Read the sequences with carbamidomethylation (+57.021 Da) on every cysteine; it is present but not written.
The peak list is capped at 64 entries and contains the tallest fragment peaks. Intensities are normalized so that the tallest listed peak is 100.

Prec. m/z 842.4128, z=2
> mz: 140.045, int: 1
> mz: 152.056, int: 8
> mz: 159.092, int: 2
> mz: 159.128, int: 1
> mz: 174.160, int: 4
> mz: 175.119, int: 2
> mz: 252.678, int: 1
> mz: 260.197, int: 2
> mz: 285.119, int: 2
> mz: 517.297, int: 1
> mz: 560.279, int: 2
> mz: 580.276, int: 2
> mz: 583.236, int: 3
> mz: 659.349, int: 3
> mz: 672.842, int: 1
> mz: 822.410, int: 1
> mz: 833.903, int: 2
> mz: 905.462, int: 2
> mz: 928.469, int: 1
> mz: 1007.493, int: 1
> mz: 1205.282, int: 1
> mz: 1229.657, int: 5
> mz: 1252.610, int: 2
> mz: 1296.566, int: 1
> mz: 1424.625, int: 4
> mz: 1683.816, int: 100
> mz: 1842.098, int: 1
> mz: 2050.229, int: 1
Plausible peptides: {"[Gln->pyro-Glu]-QLDDQIADREEQLK": 0.90}
Modified residues: cyclisation to pyroglutamate on the N-terminus
Theoretical neutral mass: 1682.8111 Da
Mass error: -0.1 ppm
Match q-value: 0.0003
From protein: Pinin/SDK/MemA protein domain-containing protein (pnn-1, Q95ZQ5)
Location: 280-293
Protein's organism: Caenorhabditis elegans
Stretches of unproven order: Q1-D3, I6-E10, L13-K14
Fragment annotation:
y_2 260.197
y_4 517.297
y_10 1229.657
y_11++ 672.842
b_5 583.236
b_11 1296.566
b_12 1424.625
precursor-NH3++ 833.903
precursor 1683.816

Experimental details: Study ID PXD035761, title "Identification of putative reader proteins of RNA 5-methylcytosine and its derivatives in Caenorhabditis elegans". The sample under study is from Caenorhabditis elegans. Conditions of this sample: material: whole worm lysate, RNA bait pulldown; time: gravid adult; medium: NGM plates with E. coli HB101. The peptides result from digestion with trypsin. Instrument used: Q Exactive. Processing: isotope clusters collapsed and converted to charge 1; other peaks left as measured.